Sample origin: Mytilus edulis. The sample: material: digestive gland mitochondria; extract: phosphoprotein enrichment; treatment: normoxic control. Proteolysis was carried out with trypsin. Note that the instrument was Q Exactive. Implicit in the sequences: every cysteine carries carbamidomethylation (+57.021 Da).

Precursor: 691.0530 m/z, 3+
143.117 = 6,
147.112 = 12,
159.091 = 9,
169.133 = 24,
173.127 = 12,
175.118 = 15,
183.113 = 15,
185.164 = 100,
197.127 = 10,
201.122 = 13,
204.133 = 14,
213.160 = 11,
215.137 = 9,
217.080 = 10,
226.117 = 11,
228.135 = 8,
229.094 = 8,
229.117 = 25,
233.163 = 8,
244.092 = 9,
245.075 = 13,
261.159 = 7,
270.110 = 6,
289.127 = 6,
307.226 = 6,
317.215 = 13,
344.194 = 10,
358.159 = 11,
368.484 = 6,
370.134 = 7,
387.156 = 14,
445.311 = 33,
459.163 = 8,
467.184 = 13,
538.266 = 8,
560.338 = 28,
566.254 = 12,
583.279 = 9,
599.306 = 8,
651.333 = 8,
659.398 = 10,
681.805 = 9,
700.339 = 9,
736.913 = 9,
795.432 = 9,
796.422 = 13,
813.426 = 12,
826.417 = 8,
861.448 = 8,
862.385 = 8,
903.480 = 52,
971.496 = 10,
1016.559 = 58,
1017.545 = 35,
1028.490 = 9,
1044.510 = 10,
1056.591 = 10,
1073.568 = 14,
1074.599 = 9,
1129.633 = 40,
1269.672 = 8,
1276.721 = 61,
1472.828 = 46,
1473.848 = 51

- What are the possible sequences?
  LVGTNNPVFLLDEVDKLGK
Match confidence: near certain, 99%

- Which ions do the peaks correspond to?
  147.112: y1 | 169.133: int PV-CO | 185.164: a2 | 197.127: int PV | 201.122: int LD-CO | 204.133: y2 | 213.160: b2 | 217.080: int DE-CO | 229.094: int NN | 229.117: int LD | 233.163: int FL-CO | 245.075: int DE | 261.159: int FL | 317.215: y3 | 344.194: int PVF | 358.159: int LDE | 445.311: y4 | 560.338: y5 | 599.306: b6 | 659.398: y6 | 736.913: y13^2 | 795.432: b8 | 903.480: y8 | 1016.559: y9 | 1129.633: y10 | 1276.721: y11 | 1472.828: y13

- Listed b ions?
  b2, b6 and b8.

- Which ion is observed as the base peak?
  mz=185.164; ion=a2; description=the first 2 residues (LV), charge 1+, minus CO

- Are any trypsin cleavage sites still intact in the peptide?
  1; cleavage was missed after K16.